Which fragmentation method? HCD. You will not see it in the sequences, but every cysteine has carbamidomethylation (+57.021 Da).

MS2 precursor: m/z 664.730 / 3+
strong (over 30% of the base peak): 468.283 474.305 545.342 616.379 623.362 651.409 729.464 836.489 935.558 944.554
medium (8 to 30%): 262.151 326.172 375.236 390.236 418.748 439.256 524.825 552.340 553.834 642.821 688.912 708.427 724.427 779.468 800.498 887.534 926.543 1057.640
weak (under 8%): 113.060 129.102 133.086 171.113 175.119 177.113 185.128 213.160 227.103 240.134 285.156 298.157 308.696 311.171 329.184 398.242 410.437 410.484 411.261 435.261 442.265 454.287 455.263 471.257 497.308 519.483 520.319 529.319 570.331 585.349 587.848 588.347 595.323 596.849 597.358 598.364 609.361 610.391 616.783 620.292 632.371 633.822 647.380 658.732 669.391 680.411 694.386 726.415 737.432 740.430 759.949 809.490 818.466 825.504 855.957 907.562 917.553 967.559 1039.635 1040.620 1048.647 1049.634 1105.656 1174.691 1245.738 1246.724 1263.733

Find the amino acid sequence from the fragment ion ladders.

The precursor appears at m/z 664.730 with charge 3+; its neutral mass is 1991.168 Da.

The y series goes from the C-terminus, and its starting value is water plus a proton (19.018):
y1 175.119: +156.101 = R
y2 262.151: +87.032 = S
y3 375.236: +113.085 = L/I
y4 474.305: +99.069 = V
y5 545.342: +71.037 = A
y6 616.379: +71.037 = A
y7 729.464: +113.085 = L/I
y8 800.498: +71.034 = A
y9 887.534: +87.036 = S
y10 944.554: +57.020 = G
y11 1057.640: +113.086 = L/I
Step from the final y ion to the whole peptide (MH+): 934.54 = residues left unassigned

The b-ion series, read from the N-terminus, with a start of 1.007 (one proton):
b2 227.103: +226.096 = perhaps E + P (order unknown)
b3 326.172: +99.069 = V
b4 439.256: +113.084 = L/I
b5 552.340: +113.084 = L/I
b6 651.409: +99.069 = V
b7 708.427: +57.018 = G
b8 779.468: +71.041 = A
b9 836.489: +57.021 = G
b10 935.558: +99.069 = V
b11 1048.647: +113.089 = L/I
b12 1105.656: +57.009 = G
b14 1263.733: +158.077 = perhaps A + S, or G + T (order unknown)

So far the sequence reads (226.096 Da)VLLVGAGVLGSALAAVLSR, with masses in place of the unread parts. Read L as L or I.

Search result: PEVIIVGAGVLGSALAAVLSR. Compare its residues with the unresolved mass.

226.096 = PE (calculated 226.095)
The peptide's calculated mass is 1991.178 Da.

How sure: 90%
Assigned peaks:
  944.554 y10
  616.379 y6
  836.489 b9
  729.464 y7
  545.342 y5
  935.558 b10
  651.409 b6
  474.305 y4
  1057.640 y11
  552.340 b5
  887.534 y9
  262.151 y2
  800.498 y8
  375.236 y3
  326.172 b3
  439.256 b4
  708.427 b7
  779.468 b8
  926.543 y10-H2O
  175.119 y1
  907.562 a10
  520.319 y11-H2O²⁺
  1263.733 b14
  227.103 b2
  1048.647 b11
  658.732 prec-H2O³⁺
  1039.635 y11-H2O
  1174.691 b13-H2O
  1040.620 y11-NH3
  529.319 y11²⁺
  1105.656 b12
  917.553 b10-H2O
  285.156 int. VGAG
  598.364 y6-H2O
  435.261 y9-H2O²⁺
  185.128 int. AL
  411.261 a4
  825.504 y18-NH3²⁺
  171.113 int. LG
  308.696 y6²⁺
  213.160 int. VI
  329.184 int. LGSA